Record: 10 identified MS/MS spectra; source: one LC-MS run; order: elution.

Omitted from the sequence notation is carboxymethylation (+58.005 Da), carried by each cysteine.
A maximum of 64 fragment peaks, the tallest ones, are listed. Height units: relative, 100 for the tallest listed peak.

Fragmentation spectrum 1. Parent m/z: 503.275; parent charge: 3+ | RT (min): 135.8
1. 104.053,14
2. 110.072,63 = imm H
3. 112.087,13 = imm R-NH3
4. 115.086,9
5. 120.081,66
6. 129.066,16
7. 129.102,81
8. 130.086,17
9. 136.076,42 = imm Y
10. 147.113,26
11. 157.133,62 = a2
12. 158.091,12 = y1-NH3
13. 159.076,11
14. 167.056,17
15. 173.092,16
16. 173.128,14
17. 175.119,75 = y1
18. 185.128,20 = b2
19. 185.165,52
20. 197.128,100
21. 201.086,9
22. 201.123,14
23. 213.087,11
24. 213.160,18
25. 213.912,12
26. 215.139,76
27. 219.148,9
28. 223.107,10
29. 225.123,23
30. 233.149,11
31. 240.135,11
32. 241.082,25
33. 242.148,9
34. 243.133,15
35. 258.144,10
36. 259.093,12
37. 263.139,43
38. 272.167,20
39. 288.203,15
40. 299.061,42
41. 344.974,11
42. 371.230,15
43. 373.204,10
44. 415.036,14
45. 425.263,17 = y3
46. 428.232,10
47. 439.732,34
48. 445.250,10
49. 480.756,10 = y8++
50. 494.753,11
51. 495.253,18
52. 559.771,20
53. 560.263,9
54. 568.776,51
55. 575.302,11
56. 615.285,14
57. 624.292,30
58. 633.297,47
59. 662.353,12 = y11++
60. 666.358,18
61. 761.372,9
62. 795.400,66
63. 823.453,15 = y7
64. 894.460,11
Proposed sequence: ALSYLHNQGVIHR (prob. 0.90)
Matched intensity: 21%
Cleavages seen: 5 of 12
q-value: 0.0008
Precursor neutral mass: 1506.803 Da

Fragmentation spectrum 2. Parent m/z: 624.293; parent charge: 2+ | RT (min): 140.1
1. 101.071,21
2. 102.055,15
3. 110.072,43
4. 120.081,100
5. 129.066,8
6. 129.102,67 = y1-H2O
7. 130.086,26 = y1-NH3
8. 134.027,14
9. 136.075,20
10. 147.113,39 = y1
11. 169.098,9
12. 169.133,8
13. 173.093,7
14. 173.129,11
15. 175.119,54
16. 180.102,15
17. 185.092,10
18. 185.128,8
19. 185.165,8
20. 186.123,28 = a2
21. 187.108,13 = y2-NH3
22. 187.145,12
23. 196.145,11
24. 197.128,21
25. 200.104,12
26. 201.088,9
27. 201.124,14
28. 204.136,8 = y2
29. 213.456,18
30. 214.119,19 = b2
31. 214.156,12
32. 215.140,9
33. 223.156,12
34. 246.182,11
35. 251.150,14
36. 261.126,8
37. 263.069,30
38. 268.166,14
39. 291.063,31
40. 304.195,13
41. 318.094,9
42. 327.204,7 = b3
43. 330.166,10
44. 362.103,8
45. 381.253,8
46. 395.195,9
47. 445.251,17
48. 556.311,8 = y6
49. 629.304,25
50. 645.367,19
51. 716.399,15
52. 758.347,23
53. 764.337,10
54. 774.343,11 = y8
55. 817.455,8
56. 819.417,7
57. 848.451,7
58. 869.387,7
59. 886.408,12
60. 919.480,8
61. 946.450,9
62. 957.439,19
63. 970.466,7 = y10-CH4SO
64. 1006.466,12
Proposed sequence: NVLM[+15.9949]CGPPGTGK (prob. 0.90)
Matched intensity: 22%
Cleavages seen: 6 of 11
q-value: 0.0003
Precursor neutral mass: 1246.571 Da

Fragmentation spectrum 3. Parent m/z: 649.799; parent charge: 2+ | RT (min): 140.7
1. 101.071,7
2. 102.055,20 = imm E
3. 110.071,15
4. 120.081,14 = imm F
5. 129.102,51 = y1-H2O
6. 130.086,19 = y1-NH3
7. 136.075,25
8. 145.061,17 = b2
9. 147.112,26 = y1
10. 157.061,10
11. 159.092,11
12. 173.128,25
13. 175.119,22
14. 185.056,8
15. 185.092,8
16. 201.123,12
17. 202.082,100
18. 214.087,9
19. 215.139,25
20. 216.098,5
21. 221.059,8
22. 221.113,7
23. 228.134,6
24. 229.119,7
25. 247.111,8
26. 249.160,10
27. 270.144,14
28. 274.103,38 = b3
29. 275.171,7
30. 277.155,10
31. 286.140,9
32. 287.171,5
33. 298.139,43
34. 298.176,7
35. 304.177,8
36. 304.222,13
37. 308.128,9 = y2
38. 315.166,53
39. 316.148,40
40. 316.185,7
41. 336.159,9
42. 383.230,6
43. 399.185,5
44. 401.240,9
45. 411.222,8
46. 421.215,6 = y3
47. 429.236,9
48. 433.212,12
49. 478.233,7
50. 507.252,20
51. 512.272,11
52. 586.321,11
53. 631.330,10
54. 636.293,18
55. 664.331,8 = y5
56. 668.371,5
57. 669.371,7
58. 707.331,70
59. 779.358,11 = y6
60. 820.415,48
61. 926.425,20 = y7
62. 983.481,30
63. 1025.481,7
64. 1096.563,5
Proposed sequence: SGEVFDKDLCK (prob. 0.99)
Matched intensity: 22%
Cleavages seen: 8 of 10
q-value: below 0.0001
Precursor neutral mass: 1297.583 Da
Another precursor seems to contribute: SNLYIAESTSGR [z=2] - y1 175.119, b2 202.082, b3 315.166, y5 507.252, y6 636.293, y7 707.331, y8 820.415, y9 983.481, y10 1096.563

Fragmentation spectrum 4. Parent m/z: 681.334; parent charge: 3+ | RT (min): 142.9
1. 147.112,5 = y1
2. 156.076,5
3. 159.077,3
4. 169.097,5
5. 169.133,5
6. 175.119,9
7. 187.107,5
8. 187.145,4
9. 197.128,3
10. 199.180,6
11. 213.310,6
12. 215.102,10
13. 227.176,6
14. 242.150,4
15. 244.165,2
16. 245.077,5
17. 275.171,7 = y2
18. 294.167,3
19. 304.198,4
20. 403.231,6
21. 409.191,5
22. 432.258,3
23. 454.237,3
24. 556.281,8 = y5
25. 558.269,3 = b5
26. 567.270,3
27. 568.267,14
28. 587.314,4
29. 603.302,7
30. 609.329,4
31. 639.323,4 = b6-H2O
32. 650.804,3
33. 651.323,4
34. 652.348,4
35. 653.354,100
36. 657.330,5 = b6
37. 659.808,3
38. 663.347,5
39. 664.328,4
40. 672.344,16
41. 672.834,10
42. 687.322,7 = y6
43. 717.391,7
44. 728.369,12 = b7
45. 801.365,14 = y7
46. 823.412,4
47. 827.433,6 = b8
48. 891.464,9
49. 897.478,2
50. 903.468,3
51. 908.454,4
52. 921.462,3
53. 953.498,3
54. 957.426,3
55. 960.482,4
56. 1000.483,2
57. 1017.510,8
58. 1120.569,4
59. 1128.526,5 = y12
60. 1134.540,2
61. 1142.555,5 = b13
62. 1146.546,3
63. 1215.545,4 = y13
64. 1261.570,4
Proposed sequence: AFTHTVAVSGGGGVNMGSHQK (prob. 0.99)
Matched intensity: 20%
Cleavages seen: 11 of 20
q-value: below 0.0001
Precursor neutral mass: 2040.980 Da

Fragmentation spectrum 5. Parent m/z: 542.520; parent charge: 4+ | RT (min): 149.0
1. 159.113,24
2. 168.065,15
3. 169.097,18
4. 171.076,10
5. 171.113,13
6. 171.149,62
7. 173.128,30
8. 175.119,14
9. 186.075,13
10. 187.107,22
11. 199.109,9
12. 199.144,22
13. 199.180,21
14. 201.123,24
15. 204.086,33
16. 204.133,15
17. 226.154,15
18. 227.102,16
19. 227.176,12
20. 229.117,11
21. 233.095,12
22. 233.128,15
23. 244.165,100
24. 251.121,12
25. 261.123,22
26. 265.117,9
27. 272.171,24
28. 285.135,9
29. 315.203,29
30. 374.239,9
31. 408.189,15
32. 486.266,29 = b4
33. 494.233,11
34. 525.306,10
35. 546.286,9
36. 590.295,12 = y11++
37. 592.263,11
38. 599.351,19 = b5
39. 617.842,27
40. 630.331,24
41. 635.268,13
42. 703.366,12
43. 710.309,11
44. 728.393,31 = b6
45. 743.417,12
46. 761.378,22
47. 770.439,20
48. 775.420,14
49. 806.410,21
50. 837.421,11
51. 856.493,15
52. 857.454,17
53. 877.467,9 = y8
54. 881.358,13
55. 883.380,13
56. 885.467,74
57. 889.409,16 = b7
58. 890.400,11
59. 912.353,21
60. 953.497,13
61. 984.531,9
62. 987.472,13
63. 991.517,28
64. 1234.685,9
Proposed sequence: RVTELECVSSQANAVHTHK (prob. 0.90)
Matched intensity: 9%
Cleavages seen: 6 of 18
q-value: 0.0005
Precursor neutral mass: 2166.051 Da

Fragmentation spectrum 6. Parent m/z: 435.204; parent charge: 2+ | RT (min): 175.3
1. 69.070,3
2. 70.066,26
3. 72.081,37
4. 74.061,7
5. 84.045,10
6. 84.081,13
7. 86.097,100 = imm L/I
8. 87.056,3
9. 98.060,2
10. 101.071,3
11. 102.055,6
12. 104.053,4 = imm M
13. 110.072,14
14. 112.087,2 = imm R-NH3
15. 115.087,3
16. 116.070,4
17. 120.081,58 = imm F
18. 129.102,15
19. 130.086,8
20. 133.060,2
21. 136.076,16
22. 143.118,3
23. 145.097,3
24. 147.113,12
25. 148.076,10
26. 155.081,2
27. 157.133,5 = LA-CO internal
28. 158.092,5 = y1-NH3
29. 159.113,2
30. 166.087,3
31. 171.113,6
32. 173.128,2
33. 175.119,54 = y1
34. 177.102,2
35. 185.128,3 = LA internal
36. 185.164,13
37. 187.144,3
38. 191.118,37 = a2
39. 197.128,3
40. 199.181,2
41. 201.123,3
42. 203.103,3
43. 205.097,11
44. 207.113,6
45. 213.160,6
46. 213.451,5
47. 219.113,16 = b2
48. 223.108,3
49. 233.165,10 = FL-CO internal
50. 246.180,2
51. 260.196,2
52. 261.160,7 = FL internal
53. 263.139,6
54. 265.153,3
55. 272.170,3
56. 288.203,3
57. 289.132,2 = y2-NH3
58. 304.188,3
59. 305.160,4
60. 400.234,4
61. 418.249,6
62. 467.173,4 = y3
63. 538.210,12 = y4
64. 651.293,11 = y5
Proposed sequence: AFLACMR (prob. 0.90)
Matched intensity: 51%
Cleavages seen: 4 of 6
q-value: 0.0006
Precursor neutral mass: 868.393 Da

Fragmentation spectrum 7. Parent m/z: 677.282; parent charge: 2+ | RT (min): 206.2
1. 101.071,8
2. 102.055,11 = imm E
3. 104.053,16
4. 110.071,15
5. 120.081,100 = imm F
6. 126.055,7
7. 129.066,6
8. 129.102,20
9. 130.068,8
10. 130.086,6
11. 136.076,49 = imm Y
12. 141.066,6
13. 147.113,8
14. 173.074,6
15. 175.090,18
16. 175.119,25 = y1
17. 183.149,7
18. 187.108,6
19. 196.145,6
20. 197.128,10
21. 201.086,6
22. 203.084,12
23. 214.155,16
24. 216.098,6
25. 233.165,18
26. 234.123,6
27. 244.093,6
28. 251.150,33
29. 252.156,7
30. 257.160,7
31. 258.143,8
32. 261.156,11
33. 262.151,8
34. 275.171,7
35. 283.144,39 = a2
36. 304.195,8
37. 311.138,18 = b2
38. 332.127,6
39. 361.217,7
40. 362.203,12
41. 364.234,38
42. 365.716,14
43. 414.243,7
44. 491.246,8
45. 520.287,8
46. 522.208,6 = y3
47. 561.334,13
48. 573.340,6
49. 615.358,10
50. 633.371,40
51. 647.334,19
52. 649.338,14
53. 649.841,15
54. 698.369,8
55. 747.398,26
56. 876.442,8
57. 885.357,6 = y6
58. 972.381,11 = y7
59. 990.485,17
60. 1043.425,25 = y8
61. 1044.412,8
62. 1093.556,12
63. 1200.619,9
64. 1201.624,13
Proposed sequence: YFASSFEWCR (prob. 0.99)
Matched intensity: 31%
Cleavages seen: 5 of 9
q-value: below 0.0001
Precursor neutral mass: 1352.549 Da
Another precursor seems to contribute: LHLPTAPPPLNEGESLVSR [z=3] - b2 251.150, y2 262.151, y3 361.217, b3 364.234, y5 561.334, b6 633.371, y7 747.398, y8 876.442, y9 990.485, y11 1200.619

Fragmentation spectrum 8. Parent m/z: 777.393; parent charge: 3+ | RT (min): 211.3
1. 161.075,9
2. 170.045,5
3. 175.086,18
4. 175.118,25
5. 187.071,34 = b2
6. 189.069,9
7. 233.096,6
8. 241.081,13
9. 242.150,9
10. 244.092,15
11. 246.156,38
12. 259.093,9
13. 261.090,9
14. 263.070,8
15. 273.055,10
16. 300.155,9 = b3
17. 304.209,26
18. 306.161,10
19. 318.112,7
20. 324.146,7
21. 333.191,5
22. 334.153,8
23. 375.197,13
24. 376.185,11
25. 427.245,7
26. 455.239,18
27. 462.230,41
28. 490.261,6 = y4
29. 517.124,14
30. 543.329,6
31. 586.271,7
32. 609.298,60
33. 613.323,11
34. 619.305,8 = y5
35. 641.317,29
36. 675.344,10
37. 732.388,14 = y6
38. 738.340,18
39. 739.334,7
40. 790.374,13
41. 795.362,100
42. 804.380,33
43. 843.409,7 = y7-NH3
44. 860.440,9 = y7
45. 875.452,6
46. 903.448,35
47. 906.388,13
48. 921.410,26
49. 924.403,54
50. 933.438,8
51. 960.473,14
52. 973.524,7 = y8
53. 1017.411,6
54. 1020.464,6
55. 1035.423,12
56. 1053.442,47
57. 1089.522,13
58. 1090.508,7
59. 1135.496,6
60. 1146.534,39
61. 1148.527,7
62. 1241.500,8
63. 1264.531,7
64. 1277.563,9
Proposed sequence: DALQLAQMQEQTLQLEQQSK (prob. 0.90)
Matched intensity: 9%
Cleavages seen: 7 of 19
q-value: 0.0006
Precursor neutral mass: 2329.157 Da
Another precursor seems to contribute: AFVHWYVGEGMEEGEFSEAR [z=3] - y1 175.118, y2 246.156, y3 375.197, b4 455.239, y4 462.230, y5 609.298, b5 641.317, y6 738.340, y7 795.362, b6 804.380, b7 903.448, y8 924.403, b8 960.473, y9 1053.442, b10 1146.534, y11 1241.500

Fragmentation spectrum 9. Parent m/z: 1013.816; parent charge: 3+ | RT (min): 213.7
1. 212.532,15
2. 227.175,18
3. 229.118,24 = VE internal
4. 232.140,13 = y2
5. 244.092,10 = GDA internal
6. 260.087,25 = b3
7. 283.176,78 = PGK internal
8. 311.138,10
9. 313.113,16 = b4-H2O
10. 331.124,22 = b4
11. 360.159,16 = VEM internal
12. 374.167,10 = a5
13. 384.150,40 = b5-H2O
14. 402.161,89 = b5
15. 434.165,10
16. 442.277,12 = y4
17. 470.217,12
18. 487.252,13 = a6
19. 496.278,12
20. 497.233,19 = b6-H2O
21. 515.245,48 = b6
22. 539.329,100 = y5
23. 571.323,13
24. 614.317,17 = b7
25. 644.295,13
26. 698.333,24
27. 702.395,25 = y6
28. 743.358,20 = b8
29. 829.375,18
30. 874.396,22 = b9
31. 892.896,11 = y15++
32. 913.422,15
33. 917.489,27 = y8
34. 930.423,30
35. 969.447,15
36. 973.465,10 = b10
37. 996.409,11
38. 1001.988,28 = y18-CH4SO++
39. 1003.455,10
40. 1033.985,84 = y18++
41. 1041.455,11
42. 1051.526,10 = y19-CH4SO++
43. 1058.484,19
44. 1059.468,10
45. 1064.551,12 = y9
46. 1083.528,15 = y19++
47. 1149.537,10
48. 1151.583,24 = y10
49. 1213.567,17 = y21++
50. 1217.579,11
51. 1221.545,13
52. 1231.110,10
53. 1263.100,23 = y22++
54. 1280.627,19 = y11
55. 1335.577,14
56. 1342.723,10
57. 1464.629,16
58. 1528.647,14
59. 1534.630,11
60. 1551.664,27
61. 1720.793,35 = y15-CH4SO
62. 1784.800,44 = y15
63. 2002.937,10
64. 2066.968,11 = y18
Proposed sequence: SGDAAIVEMVPGKPM[+15.9949]CVESFSQYPPLGR (prob. 0.99)
Matched intensity: 71%
Cleavages seen: 17 of 27
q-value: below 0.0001
Precursor neutral mass: 3038.426 Da

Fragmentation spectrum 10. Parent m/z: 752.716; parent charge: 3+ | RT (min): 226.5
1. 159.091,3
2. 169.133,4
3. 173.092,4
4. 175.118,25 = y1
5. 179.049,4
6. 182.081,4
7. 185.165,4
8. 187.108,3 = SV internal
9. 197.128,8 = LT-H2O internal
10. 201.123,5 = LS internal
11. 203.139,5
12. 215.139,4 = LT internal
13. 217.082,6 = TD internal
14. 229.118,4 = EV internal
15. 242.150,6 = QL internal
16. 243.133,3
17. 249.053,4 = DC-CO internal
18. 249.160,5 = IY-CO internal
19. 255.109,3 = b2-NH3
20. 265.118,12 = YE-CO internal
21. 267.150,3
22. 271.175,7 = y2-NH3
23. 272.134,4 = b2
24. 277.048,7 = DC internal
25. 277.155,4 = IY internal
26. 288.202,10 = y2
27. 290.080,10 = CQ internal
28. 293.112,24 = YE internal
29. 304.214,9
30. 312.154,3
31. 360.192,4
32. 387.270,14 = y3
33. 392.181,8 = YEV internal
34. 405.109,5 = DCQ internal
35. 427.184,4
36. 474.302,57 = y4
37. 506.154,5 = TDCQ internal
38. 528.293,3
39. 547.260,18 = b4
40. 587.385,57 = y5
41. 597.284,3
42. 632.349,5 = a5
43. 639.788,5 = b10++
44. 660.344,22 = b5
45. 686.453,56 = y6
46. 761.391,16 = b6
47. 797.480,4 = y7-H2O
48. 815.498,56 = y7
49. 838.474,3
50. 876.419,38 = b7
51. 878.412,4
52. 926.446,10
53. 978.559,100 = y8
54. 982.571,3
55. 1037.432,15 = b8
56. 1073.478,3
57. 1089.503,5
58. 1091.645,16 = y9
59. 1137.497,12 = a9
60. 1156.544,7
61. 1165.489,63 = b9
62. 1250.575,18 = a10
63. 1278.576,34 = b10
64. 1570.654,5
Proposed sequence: DRFQLTDCQIYEVLSVIR (prob. 0.99)
Matched intensity: 88%
Cleavages seen: 15 of 17
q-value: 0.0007
Precursor neutral mass: 2255.126 Da

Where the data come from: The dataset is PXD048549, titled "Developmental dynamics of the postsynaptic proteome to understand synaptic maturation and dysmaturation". The study's record names Callithrix jacchus and Mus musculus. Recorded for this sample: health: normal; time: adult; extract: postsynaptic density fraction. Digestion enzyme: trypsin. Spectra were acquired by HCD fragmentation; the instrument was Q Exactive HF-X.